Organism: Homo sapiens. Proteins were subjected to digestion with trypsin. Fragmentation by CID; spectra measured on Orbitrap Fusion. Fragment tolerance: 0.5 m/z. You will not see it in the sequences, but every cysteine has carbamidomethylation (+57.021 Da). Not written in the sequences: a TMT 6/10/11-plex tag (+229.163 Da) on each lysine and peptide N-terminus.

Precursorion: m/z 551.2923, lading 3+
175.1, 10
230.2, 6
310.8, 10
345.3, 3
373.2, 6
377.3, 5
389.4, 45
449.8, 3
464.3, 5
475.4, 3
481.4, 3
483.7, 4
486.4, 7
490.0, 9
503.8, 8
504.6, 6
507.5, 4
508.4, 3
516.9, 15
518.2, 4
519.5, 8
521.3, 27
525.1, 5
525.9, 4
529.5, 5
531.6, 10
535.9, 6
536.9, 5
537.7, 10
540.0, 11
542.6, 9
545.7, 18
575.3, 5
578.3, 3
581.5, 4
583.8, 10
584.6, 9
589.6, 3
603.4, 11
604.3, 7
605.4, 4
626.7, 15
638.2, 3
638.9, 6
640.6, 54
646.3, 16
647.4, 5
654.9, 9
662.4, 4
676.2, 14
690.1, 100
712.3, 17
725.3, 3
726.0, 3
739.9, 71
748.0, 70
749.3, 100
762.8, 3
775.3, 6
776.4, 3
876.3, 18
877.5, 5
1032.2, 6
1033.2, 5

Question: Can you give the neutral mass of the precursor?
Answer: Computed: 1650.855 Da. Method: (m/z − 1.00728) × 3.

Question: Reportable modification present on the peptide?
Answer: Nope.

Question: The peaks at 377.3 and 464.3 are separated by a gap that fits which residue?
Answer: The gap amounts to 87.0; the matching residue is serine (S) at residue mass 87.0.

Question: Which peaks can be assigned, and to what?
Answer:
- 175.1: y1
- 310.8: b3 2+
- 373.2: y3
- 377.3: b1
- 464.3: b2
- 486.4: y4
- 503.8: b6 2+
- 516.9: y8 2+
- 545.7: p-H2O 3+
- 583.8: b7 2+
- 603.4: b3-NH3
- 638.2: y10 2+
- 640.6: b8 2+
- 646.3: y5
- 647.4: y5 isotope
- 690.1: b9 2+
- 775.3: y6
- 776.4: y6 isotope
- 877.5: b5

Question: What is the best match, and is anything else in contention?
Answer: FSRPCECLVVR - 0.99

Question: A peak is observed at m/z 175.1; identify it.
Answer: m/z 175.1 corresponds to y1, i.e. the last residue (R), charge 1+.

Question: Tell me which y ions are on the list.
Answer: y1, y3, y4, y5, y6, y8 and y10.

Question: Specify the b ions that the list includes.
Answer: b1, b2, b3, b5, b6, b7, b8 and b9.

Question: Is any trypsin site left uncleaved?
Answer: None present.